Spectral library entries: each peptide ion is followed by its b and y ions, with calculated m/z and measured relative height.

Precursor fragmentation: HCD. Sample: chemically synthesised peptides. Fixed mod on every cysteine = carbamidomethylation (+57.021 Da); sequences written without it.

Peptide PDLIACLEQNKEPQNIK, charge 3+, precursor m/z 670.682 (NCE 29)
147.113 12 y1
213.087 100 b2
260.197 8 y2
326.171 90 b3
374.240 9 y3
428.748 2 y7^2
439.255 16 b4
485.769 2 y8^2
502.298 2 y4
510.292 7 b5
549.799 3 y9^2
599.351 60 y5
614.320 7 y10^2
670.862 22 y11^2
706.348 5 b12^2
728.394 15 y6
750.877 30 y12^2
783.407 4 b7
786.396 97 y13^2
818.904 2 b14^2
842.938 45 y14^2
856.489 8 y7
875.925 2 b15^2
899.480 40 y15^2
912.450 3 b8
956.993 37 y16^2
970.532 10 y8
1040.508 2 b9
1098.590 6 y9
1227.633 7 y10
1340.717 3 y11
1411.689 1 b12
1500.748 2 y12
1571.785 2 y13

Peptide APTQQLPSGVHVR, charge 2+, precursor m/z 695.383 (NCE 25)
169.097 3 b2
175.119 7 y1
270.145 2 b3
274.187 2 y2
398.203 10 b4
411.246 8 y3
526.262 19 b5
560.815 5 y10^2
567.336 2 y5
611.339 20 y11^2
639.346 37 b6
654.368 2 y6
659.865 24 y12^2
751.421 100 y7
864.505 28 y8
979.521 5 b10
992.564 18 y9
1116.580 2 b11
1120.622 2 y10
1215.648 5 b12
1221.670 8 y11

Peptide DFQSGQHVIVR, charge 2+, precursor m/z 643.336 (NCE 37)
175.119 56 y1
263.103 28 b2
274.187 32 y2
312.203 13 y5^2
387.271 44 y3
391.161 12 b3
404.743 2 y7^2
448.259 9 y8^2
486.340 37 y4
623.399 49 y5
751.457 11 y6
800.332 8 b7
808.479 55 y7
895.511 100 y8
899.401 2 b8
1012.485 3 b9
1023.569 24 y9

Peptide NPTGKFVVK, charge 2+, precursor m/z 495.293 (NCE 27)
147.113 19 y1
212.103 11 b2
246.181 8 y2
313.151 4 b3
345.250 2 y3
389.745 16 y7^2
438.271 100 y8^2
492.318 8 y4
620.413 3 y5
677.434 25 y6
744.404 8 b7
778.482 23 y7
843.472 11 b8
875.535 7 y8

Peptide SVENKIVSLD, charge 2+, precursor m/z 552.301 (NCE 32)
134.045 36 y1
187.108 100 b2
247.129 53 y2
316.150 16 b3
334.161 15 y3
385.724 2 b7^2
429.240 5 b8^2
430.193 11 b4
433.229 5 y4
546.313 13 y5
558.288 43 b5
671.372 74 b6
674.408 13 y6
770.441 40 b7
788.451 23 y7
857.473 50 b8
917.494 62 y8
970.557 4 b9

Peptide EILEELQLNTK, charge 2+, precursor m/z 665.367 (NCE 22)
147.113 7 y1
243.134 100 b2
248.160 20 y2
356.218 22 b3
362.203 40 y3
475.287 46 y4
485.261 18 b4
487.761 9 y8^2
544.303 69 y9^2
600.845 4 y10^2
603.346 58 y5
614.303 17 b5
716.430 63 y6
727.387 13 b6
845.473 84 y7
855.446 10 b7
968.530 9 b8
974.515 87 y8
1082.573 3 b9
1087.599 88 y9
1183.620 3 b10

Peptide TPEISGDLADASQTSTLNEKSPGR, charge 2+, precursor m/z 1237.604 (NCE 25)
175.119 15 y1
328.150 21 b3
329.193 85 y3
416.225 67 y4
441.234 23 b4
544.320 28 y5
673.363 15 y6
700.315 56 b7
787.406 23 y7
813.399 18 b8
884.436 21 b9
900.490 13 y8
999.463 100 b10
1001.537 10 y9
1017.490 15 y20^2
1070.500 15 b11
1074.032 33 y21^2
1088.569 23 y10
1138.554 62 y22^2
1187.080 15 y23^2
1189.617 26 y11
1317.676 15 y12
1404.708 31 y13
1475.745 85 y14
1590.772 18 y15
1661.809 13 y16
1774.893 23 y17

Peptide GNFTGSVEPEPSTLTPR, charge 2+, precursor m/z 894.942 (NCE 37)
172.072 17 b2
175.119 4 y1
272.172 14 y2
319.140 8 b3
373.219 6 y3
420.188 2 b4
486.303 3 y4
564.241 2 b6
587.351 4 y5
663.310 1 b7
674.383 2 y6
771.436 50 y7
900.479 3 y8
997.531 100 y9
1126.574 32 y10
1225.642 13 y11
1312.674 9 y12
1369.696 18 y13
1470.743 6 y14

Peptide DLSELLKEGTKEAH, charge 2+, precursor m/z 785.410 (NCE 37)
156.077 100 y1
227.114 14 y2
229.118 20 b2
316.150 10 b3
356.156 5 y3
445.193 15 b4
484.251 3 y4
558.277 7 b5
642.321 9 y6
671.361 6 b6
771.363 9 y7
899.458 13 y8
1012.542 10 y9
1125.626 4 y10

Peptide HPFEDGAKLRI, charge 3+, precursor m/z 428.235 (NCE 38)
132.102 40 y1
235.119 60 b2
288.203 80 y2
401.287 100 y3
529.382 60 y4
657.441 80 y6
772.468 60 y7
901.510 60 y8
1048.579 60 y9

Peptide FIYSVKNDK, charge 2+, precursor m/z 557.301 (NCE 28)
147.113 3 y1
261.160 27 b2
345.693 1 y6^2
376.183 6 y3
424.223 3 b3
427.224 35 y7^2
483.766 12 y8^2
504.278 10 y4
511.255 1 b4
603.346 8 y5
690.378 28 y6
853.441 100 y7
966.525 5 y8
967.488 4 b8

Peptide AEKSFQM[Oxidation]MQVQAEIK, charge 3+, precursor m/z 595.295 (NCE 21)
147.113 19 y1
201.087 28 b2
260.197 17 y2
294.671 5 y5^2
329.182 7 b3
344.205 11 y6^2
346.174 11 b6^2
389.239 7 y3
408.235 8 y7^2
416.214 3 b4
419.692 64 b7^2
460.277 22 y4
473.755 12 y8^2
485.212 16 b8^2
547.273 27 y9^2
549.241 70 b9^2
563.282 9 b5
588.335 75 y5
598.776 27 b10^2
611.302 11 y10^2
662.805 7 b11^2
684.836 4 y11^2
687.404 100 y6
691.341 25 b6
698.323 7 b12^2
728.352 8 y12^2
762.845 14 b13^2
792.400 60 y13^2
815.462 57 y7
819.387 8 b14^2
838.376 26 b7
856.921 7 y14^2
946.503 30 y8
969.417 12 b8
1093.538 5 y9
1097.475 10 b9
1196.544 5 b10

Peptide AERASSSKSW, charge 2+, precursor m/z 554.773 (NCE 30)
201.087 2 b2
205.097 26 y1
292.129 75 y2
409.212 20 b8^2
420.224 6 y3
452.728 85 b9^2
454.733 8 y8^2
515.257 7 b5
594.288 6 y5
602.289 9 b6
689.321 44 b7
752.357 4 y7
817.416 100 b8
904.448 16 b9

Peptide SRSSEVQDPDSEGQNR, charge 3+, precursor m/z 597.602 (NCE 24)
175.119 1 y1
289.162 3 y2
323.661 8 b6^2
345.662 2 y6^2
387.691 13 b7^2
417.220 2 y3
418.204 1 b4
445.204 23 b8^2
451.702 100 y8^2
474.242 24 y4
493.731 2 b9^2
509.215 25 y9^2
547.247 28 b5
551.244 3 b10^2
573.245 4 y10^2
594.760 5 b11^2
603.284 11 y5
622.779 1 y11^2
646.315 42 b6
659.281 4 b12^2
690.317 18 y6
751.821 1 b14^2
774.374 24 b7
805.344 12 y7
889.401 63 b8
902.396 56 y8
1017.423 21 y9
1101.481 3 b10
1145.482 2 y10